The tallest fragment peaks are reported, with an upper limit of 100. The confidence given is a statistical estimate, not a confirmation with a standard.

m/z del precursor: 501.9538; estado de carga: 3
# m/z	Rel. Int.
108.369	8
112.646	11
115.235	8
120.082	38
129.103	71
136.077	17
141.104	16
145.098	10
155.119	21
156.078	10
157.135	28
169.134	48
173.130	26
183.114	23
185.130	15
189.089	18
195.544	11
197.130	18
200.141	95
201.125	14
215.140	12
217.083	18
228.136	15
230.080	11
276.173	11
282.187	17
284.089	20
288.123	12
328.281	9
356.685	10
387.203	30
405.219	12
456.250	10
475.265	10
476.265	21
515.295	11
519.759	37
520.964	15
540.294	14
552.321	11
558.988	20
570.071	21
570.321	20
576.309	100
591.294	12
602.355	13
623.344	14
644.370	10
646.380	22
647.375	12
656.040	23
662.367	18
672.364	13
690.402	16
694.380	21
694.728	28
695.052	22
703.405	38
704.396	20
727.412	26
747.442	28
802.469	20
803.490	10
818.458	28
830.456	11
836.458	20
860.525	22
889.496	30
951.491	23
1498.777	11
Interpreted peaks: y(5) 646.380, y(6) +T 747.442, y(7) +L 860.525, y(10) 2+ +ATA 552.321, b(2) +SE 217.083, b(3) +A 288.123, y(1)-H2O 129.103, a(2) 189.089
Suggested sequence: SEALATALTTIERK
Assignment confidence: 0.90
Alternatives: none
PTMs: none
Elemental formula: C64H114N18O23
Monoisotopic mass: 1502.8304 Da
Precursor error: +6.1 ppm
Share of listed intensity explained: 14%
Bond coverage: 6 of 13
Residues whose order the peaks leave open: S1-E2, A5-A7, T10-K14

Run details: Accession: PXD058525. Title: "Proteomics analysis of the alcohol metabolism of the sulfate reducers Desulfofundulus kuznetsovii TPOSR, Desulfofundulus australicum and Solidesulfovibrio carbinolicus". The sample: material: cells; genotype: wild type; treatment: electron donor: ethanol; dose: 20 mM; medium: sulfate basal medium with cobalt and vitamin B12; time: mid-exponential phase. Protease used: trypsin. Fragmentation by HCD; spectra measured on Orbitrap Exploris 480.